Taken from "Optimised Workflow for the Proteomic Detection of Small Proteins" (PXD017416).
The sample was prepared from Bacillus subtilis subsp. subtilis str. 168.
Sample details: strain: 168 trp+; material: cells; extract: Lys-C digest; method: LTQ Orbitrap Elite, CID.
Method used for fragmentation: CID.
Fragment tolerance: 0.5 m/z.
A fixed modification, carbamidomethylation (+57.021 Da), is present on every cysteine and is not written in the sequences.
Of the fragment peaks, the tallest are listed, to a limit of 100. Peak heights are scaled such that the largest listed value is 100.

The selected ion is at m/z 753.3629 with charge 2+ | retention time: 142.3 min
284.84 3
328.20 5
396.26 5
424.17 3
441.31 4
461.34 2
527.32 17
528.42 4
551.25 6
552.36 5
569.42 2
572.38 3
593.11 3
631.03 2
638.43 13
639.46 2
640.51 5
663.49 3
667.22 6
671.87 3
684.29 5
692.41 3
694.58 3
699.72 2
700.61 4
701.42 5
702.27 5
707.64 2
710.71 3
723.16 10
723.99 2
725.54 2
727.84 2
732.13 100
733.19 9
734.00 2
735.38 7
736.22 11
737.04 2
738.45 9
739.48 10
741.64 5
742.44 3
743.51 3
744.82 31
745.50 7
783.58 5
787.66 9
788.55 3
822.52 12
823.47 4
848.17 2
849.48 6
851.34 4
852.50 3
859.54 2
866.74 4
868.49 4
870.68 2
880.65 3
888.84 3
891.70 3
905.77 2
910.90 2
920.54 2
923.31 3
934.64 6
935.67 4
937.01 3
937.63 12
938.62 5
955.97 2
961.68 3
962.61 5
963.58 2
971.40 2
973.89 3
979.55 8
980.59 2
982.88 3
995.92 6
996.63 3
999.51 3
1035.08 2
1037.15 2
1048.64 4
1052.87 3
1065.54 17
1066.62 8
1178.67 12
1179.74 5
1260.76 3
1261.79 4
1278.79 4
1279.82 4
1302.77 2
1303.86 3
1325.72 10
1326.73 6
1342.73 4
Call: (carb)-HFIQDALSSWMK
Confidence in the match: 0.90
PTMs: carbamylation on the N-terminus | Elemental formula: C68H100N18O19S | Mass error: -1.4 ppm | Intensity explained: 28% | Organism: Bacillus subtilis | Observed mass: 1504.711 Da | Order not shown by the fragments: A6-L7, S8-K12
Fragment ions: 328.20 [b2], 441.31 [b3], 569.42 [b4], 638.43 [y5], 639.46 [y5 M+1], 684.29 [b5], 738.45 [b6-NH3], 744.82 [precursor-H2O^2], 822.52 [y7], 823.47 [y7 M+1], 868.49 [b7], 937.63 [y8 or b8-H2O], 1065.54 [y9], 1066.62 [y9 M+1], 1178.67 [y10], 1179.74 [y10 M+1], 1325.72 [y11], 1326.73 [y11 M+1], 1342.73 [b11-NH3]